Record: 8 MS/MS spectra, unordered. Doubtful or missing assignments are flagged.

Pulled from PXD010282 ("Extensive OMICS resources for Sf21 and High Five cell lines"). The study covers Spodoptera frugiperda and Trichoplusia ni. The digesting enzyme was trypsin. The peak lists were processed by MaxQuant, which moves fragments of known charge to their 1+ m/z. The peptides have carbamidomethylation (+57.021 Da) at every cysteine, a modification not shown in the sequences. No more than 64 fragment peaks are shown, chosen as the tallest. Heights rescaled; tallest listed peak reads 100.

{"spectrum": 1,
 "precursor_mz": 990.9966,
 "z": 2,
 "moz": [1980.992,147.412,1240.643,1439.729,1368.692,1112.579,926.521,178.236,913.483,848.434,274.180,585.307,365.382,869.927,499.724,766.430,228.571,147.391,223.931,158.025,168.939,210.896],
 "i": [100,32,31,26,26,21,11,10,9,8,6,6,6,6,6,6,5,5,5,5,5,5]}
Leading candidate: N(deam)GLGAGAAGAGAGAAGAGEGARPAK - 90%
Intensity explained: 65%
Order not fixed by the main ion series: N1-L3, G4-A7, G9-A10, G11-A12, G13-A15, G16-K25
Fragment matches:
mz,ion
913.483,y10
1112.579,y13
1240.643,y15
1368.692,y17
1439.729,y18
848.434,y22²⁺
1980.992,prec

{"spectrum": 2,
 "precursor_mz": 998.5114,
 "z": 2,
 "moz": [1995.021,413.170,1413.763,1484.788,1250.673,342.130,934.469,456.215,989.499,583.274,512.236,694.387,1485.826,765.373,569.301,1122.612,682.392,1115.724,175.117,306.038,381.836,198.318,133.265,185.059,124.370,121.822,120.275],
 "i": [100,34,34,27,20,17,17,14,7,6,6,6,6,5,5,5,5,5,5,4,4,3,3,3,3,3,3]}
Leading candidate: PDEAVAYGAAVQAAILHGDK - 90%
Intensity explained: 52%
Cleavage: one end was not made by the enzyme
Order not fixed by the main ion series: P1-E3, G8-A9, A10-A14, H17-K20
Fragment matches:
mz,ion
456.215,y4
569.301,y5
682.392,y6
1122.612,y11
1250.673,y13
1413.763,y14
1484.788,y15
342.130,b3
413.170,b4
512.236,b5
583.274,b6
989.499,prec-H2O²⁺

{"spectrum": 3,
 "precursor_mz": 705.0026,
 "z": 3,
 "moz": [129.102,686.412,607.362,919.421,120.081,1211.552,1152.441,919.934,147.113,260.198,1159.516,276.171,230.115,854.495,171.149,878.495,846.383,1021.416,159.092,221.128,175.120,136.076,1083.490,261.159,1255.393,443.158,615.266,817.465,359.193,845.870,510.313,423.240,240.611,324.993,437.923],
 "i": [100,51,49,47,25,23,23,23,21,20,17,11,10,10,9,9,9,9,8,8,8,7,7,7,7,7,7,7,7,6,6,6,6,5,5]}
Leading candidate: FKFGEEYEEHMPN(deam)TILK - 85%
Intensity explained: 50%
Order not fixed by the main ion series: F1-K2, G4-M11, P12-I15
Fragment matches:
mz,ion
147.113,y1
260.198,y2
686.412,y6
919.421,y15²⁺
276.171,b2
423.240,b3
129.102,y1-H2O
120.081,F immonium
136.076,Y immonium

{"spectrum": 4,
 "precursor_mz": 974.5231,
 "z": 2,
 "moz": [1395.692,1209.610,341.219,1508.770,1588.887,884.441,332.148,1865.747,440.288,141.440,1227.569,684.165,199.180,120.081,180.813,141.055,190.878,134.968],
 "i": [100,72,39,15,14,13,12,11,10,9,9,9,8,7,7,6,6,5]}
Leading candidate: IINVIGEPIDERGPIPTD - 90%
Intensity explained: 76%
Cleavage: one end was not made by the enzyme
Order not fixed by the main ion series: I1-N3, G6-E7, P8-D10, E11-I15, P16-D18
Fragment matches:
mz,ion
332.148,y3
884.441,y8
1209.610,y11
1395.692,y13
1508.770,y14
341.219,b3
440.288,b4
199.180,a2

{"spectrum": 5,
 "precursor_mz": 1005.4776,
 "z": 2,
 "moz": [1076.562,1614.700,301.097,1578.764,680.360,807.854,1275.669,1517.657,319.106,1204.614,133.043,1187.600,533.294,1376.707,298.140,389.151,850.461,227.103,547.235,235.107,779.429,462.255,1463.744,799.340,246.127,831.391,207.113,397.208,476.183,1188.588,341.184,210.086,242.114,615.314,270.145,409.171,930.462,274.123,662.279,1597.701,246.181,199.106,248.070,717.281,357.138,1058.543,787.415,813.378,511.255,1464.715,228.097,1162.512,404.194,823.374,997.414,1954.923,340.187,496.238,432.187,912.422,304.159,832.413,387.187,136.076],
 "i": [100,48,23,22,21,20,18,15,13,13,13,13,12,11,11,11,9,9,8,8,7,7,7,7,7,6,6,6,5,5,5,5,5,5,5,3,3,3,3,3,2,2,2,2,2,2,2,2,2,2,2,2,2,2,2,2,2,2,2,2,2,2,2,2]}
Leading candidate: none found

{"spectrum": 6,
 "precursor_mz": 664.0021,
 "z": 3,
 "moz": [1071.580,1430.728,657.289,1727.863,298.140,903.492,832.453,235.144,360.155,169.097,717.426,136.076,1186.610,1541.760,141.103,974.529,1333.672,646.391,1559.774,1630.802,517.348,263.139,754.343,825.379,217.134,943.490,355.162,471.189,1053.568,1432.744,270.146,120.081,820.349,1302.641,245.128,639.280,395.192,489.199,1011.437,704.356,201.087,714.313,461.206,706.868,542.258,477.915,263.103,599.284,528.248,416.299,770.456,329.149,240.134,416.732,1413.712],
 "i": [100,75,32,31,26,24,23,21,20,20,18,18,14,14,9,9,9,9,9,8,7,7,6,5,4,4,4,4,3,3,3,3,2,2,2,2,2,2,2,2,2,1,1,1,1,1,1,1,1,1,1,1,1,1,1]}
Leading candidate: VYPAEPFDPAADAETLRK - 99%
Intensity explained: 92%
Cleavage: one end was not made by the enzyme
Order not fixed by the main ion series: V1-Y2, L16-K18
Fragment matches:
mz,ion
416.299,y3
517.348,y4
646.391,y5
717.426,y6
832.453,y7
416.732,y7²⁺
903.492,y8
974.529,y9
1071.580,y10
1186.610,y11
1333.672,y12
1430.728,y13
1559.774,y14
1630.802,y15
1727.863,y16
263.139,b2
1053.568,y10-H2O
1413.712,y13-NH3
706.868,y13-H2O²⁺
1541.760,y14-H2O
245.128,b2-H2O
542.258,b5-H2O
235.144,a2
141.103,int PA-CO
169.097,int PA
201.087,int AE
240.134,int PAA
263.103,int FD
298.140,int PAE
355.162,int DPAA
360.155,int PFD
395.192,int PAEP
461.206,int YPAE
489.199,int EPFD
528.248,int PFDPA
599.284,int PFDPAA
657.289,int PAEPFD
120.081,F immonium
136.076,Y immonium

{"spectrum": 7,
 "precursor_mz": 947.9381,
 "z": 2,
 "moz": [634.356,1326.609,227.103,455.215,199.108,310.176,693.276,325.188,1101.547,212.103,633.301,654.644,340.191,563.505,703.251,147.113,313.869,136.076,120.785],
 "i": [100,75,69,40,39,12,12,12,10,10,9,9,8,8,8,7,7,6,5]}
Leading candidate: PEIDNPEYTSDPNLYK - 90%
Intensity explained: 71%
Cleavage: one end was not made by the enzyme
Order not fixed by the main ion series: P1-E2, N5-D11, P12-L14
Fragment matches:
mz,ion
147.113,y1
310.176,y2
634.356,y5
227.103,b2
340.191,b3
455.215,b4
199.108,a2
212.103,int NP
325.188,int PNL
693.276,int PEYTSD
136.076,Y immonium

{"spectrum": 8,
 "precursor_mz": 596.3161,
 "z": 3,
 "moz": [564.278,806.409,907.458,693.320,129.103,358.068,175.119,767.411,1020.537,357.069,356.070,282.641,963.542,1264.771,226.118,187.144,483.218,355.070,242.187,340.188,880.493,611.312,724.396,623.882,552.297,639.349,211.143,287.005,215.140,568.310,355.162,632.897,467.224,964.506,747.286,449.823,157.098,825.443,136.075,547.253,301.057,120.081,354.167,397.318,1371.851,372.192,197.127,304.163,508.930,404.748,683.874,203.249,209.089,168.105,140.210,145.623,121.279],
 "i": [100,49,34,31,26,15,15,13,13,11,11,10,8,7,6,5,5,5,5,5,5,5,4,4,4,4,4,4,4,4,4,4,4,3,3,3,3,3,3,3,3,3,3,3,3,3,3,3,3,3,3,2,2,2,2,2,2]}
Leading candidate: (carb)-LKPQEQLTLEPYER - 65%
Fragment matches:
mz,ion
175.119,y1
304.163,y2
467.224,y3
564.278,y4
282.641,y4²⁺
693.320,y5
806.409,y6
907.458,y7
1020.537,y8
157.098,b1
639.349,b5
767.411,b6
880.493,b7
547.253,y4-NH3
963.542,b8-H2O
964.506,b8-NH3
129.103,a1
187.144,int LT-CO
215.140,int LT
226.118,int PQ
340.188,int LEP
355.162,int PQE
483.218,int PQEQ
136.075,Y immonium